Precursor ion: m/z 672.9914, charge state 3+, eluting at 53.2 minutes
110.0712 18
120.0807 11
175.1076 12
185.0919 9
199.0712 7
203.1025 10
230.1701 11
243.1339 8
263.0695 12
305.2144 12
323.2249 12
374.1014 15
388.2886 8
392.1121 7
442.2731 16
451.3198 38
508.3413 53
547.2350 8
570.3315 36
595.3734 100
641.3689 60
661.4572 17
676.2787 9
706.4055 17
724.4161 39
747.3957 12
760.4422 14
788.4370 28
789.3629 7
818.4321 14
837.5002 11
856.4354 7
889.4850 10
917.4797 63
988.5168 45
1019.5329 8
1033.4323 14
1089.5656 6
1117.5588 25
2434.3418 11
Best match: TTTNEELEDM[Oxidation]LESGK[TMTpro]
P(correct): 99%
Other possibilities: nothing close
PTMs: oxidation on M10 and a TMTpro tag on K15
Theoretical neutral mass: 2015.9530 Da
Mass error: -0.3 ppm
Matched intensity: 44%
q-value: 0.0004
From protein: Syntaxin-1B (Stx1b, P61265)
Taxon: Rattus norvegicus
Observed mass: 2015.952 Da
Fragment matches: 175.1076 (a2); 185.0919 (b2-H2O); 203.1025 (b2); 305.2144 (tag ion); 374.1014 (int EDM[Oxidation]-H2O); 392.1121 (int EDM[Oxidation]); 451.3198 (y1); 508.3413 (y2); 547.2350 (b5); 595.3734 (y3); 676.2787 (b6); 706.4055 (y4-H2O); 724.4161 (y4); 789.3629 (b7); 837.5002 (y5); 1033.4323 (b9)

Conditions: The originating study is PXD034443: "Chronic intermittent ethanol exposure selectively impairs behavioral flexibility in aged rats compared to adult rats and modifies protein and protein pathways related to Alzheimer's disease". This sample is of Rattus norvegicus origin. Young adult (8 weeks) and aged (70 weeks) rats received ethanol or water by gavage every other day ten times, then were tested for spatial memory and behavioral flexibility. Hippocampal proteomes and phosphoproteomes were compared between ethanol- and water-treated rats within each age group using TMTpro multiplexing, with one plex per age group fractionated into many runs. Experimental condition: material: hippocampus; time: young adult (8 weeks old at start); tmt mix: ethanol gavage and water gavage rats; fraction: 22. Protease: trypsin. Instrument used: Q Exactive HF.